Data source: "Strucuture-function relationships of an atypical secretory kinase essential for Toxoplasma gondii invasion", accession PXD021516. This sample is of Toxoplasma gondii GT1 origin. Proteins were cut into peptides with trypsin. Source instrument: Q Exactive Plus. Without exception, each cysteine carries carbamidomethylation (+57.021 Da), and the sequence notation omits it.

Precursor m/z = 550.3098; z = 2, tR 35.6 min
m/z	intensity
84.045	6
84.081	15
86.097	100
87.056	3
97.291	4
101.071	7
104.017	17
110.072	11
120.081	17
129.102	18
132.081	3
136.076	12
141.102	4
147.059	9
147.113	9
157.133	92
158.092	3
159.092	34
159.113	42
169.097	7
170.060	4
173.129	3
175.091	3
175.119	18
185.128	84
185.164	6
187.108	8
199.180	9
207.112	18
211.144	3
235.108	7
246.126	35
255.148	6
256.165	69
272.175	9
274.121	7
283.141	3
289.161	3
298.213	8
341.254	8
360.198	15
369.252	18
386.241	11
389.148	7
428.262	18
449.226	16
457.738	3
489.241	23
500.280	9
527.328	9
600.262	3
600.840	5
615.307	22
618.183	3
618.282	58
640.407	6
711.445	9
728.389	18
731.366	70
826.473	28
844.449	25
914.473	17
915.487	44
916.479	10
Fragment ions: y1 +R 175.119, y2 +N 289.161, y3 +A 360.198, y4 +E 489.241, y5 +E 618.282, y6 +I 731.366, y7 +L 844.449, y8 +A 915.487, b2 +AI 185.128, b3 +A 256.165, b4 +L 369.252, y1-17 158.092, a2 157.133, a4 341.254, internal IAL 298.213, immonium E-18 84.045, immonium L/I 86.097, immonium N 87.056
Leading candidate: AIALIEEANR
Assignment confidence: confident
Theoretical neutral mass: 1098.6033 Da
Precursor mass error: +1.6 ppm
Explained intensity: 55%
Cleavages seen: 8 of 9
Organism: Toxoplasma gondii
Measured neutral mass: 1098.605 Da
Looks chimeric with: SVWLDNPAAK/2 at m/z 550.79, with y1 147.113, b2 187.108, y4 386.241, y5 500.280, y6 615.307, y7 728.389, y8 914.473